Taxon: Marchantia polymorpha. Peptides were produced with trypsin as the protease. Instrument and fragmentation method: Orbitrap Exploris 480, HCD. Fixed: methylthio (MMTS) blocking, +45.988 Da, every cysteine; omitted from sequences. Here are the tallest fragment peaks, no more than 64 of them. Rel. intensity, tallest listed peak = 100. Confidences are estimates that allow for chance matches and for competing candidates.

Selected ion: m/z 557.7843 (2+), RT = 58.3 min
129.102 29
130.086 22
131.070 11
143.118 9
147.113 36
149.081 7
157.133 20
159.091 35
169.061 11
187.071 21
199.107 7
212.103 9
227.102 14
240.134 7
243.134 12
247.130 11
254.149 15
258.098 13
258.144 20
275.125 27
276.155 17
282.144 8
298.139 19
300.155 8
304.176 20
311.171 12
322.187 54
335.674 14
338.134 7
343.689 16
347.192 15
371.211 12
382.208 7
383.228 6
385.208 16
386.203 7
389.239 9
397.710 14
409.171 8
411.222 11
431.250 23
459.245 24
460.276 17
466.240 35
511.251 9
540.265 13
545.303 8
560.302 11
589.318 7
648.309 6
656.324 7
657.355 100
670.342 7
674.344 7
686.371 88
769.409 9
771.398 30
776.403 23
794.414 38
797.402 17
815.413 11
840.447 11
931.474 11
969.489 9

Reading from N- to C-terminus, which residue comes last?
K (lysine).

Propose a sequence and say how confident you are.
EGLEPEALEK (confidence 0.99)

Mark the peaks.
{"y1": 147.113, "y2": 276.155, "y3": 389.239, "y4": 460.276, "y5": 589.318, "y6": 686.371, "y6(2+)": 343.689, "y7": 815.413, "b2": 187.071, "b3": 300.155, "y1-18": 129.102, "y1-17": 130.086, "y2-18": 258.144, "y7-18": 797.402, "b2-18": 169.061, "b3-18": 282.144, "int. PEA": 298.139, "int. PEAL": 411.222, "int. PEALE": 540.265}

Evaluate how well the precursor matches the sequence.
Error -1.2 ppm vs. calculated m/z 557.7850.